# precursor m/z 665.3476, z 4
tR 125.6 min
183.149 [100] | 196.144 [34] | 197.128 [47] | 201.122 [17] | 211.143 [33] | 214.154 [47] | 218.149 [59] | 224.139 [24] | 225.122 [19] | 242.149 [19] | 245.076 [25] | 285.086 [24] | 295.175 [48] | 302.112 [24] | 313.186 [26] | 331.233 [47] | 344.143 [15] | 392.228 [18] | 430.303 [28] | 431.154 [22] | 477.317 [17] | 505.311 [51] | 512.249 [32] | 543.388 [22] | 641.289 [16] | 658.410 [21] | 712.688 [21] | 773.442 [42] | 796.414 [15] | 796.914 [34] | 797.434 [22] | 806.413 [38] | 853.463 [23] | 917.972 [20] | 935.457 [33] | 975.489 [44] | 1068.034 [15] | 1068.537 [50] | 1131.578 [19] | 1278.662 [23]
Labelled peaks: 218.149: y_2, 331.233: y_3, 430.303: y_4, 543.388: y_5, 658.410: y_6, 773.442: y_7, 1131.578: y_10, 1278.662: y_11, 796.914: y_14^2, 853.463: y_15^2, 917.972: y_16^2, 975.489: y_17^2, 1068.537: y_18^2, 712.688: y_18^3, 806.413: y_21^3, 242.149: b_2, 313.186: b_3, 201.122: y_2-NH3, 224.139: b_2-H2O, 225.122: b_2-NH3, 295.175: b_3-H2O, 392.228: b_4-H2O, 505.311: b_5-H2O, 935.457: b_8-H2O, 214.154: a_2, 183.149: int(PI-CO), 211.143: int(PI), 245.076: int(DE), 302.112: int(WD), 344.143: int(DDI), 431.154: int(WDE), 512.249: int(PIWD), 641.289: int(PIWDE)
First choice: QLAPIWDELGEKFN[Deamidated]DKDDIVIAK - 0.95
Modifications: deamidation on N14; Backbone bonds with an ion: 15 of 22; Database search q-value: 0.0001; From protein: Protein disulfide-isomerase (MEDL_49254, A0A8S3TYR7); Taxon: Mytilus edulis; Neutral mass: 2657.361 Da

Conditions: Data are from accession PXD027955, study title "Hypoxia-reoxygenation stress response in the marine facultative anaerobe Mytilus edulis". The sample was obtained from Mytilus edulis. The study tests how isolated mitochondria of the blue mussel respond to acute hypoxia-reoxygenation stress (10 min anoxia then 15 min reoxygenation) compared with normoxic controls. Enriched mitochondrial phosphoproteins were analysed by label-free LC-MS/MS in five biological replicates per condition. Sample details: material: digestive gland mitochondria; extract: phosphoprotein enrichment; treatment: normoxic control. Protease used: trypsin. The spectra were recorded on Q Exactive.